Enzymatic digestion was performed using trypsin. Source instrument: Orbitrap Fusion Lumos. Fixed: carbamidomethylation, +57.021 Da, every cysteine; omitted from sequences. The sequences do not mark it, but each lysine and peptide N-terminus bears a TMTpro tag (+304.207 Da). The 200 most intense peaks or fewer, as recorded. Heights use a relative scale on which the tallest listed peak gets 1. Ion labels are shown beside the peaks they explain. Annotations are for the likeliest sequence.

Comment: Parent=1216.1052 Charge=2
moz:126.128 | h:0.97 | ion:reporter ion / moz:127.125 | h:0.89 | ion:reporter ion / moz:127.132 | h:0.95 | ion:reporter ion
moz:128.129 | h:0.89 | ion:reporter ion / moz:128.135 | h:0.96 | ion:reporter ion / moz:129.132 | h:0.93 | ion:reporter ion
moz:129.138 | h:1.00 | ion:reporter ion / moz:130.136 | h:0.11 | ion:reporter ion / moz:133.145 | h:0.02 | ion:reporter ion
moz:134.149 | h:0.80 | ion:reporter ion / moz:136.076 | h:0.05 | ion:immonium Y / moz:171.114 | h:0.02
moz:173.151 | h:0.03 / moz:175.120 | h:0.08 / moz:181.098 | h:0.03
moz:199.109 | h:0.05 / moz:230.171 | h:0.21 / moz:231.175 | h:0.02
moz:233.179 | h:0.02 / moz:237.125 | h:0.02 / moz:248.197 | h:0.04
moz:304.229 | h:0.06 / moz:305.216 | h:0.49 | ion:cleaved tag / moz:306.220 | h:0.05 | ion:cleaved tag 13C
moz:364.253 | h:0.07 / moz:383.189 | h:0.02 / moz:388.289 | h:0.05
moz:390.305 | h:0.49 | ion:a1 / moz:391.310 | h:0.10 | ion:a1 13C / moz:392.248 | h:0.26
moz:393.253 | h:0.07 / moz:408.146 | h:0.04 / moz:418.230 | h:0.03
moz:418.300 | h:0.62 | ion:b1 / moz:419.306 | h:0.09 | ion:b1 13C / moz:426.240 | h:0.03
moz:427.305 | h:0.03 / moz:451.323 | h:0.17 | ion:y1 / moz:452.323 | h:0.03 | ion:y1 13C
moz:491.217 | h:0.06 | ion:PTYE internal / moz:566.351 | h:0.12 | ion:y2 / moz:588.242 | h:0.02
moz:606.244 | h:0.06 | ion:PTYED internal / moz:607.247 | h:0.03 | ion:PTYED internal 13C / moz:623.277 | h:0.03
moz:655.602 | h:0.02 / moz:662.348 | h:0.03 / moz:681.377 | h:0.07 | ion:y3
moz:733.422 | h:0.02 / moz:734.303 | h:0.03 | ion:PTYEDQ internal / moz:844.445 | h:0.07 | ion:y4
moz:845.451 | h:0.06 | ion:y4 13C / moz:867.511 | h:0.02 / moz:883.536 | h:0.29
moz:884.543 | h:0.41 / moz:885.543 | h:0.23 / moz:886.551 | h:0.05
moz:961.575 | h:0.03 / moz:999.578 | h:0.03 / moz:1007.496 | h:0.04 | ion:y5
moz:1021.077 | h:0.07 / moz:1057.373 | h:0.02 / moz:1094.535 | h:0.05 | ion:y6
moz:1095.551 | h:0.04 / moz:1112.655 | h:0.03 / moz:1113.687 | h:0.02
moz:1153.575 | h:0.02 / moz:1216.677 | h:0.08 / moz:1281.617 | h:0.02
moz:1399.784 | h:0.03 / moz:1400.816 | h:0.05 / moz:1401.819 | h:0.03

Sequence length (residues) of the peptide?
The peptide is 14 residues long.

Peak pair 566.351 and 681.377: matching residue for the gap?
Between the peaks lies a gap of 115.026, matching aspartate (D), for which the residue mass is 115.027.

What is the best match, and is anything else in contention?
- IPTYEDQWSYYDDK (prob. 0.99)

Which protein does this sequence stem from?
Tight junction protein 1 (Tjp1, P39447), residues 1084 to 1097.

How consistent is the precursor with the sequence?
The error is +3.4 ppm relative to the theoretical m/z of 1216.1011.

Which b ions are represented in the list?
b1.